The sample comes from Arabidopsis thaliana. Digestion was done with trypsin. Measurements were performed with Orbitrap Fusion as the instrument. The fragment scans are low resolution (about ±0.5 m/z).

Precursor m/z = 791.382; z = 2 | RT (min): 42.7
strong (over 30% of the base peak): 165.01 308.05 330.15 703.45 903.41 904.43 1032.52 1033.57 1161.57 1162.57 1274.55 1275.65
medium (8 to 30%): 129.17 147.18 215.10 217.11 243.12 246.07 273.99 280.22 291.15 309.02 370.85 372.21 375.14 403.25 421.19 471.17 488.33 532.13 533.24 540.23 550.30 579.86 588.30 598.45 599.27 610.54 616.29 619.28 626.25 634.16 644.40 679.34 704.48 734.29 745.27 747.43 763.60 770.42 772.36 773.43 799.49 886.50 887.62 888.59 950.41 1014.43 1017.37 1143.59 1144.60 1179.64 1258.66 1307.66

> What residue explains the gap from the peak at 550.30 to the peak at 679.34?
A residue mass of 129.04, that of glutamate (E), matches the observed gap of 129.04.

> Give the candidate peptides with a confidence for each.
FC[Carbamidomethyl]LEEISSQNQVK (confidence 99%)

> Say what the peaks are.
y1-H2O = 129.17, y1 = 147.18, y2 = 246.07, a2 = 280.22, b2 = 308.05, b3 = 421.19, y4 = 488.33, b4-H2O = 532.13, b4 = 550.30, y5-NH3 = 599.27, y5 = 616.29, b5 = 679.34, y6 = 703.45, y6 M+1 = 704.48, y7-H2O = 772.36, y8 = 903.41, y8 M+1 = 904.43, y9 = 1032.52, y9 M+1 = 1033.57, y10 = 1161.57, y10 M+1 = 1162.57, y11 = 1274.55, y11 M+1 = 1275.65

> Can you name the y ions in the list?
y1, y2, y4, y5, y6, y8, y9, y10 and y11.

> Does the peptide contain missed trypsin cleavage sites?
No missed sites.

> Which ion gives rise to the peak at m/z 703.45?
The signal at m/z 703.45 corresponds to y6, namely the last 6 residues (SQNQVK), charge 1+.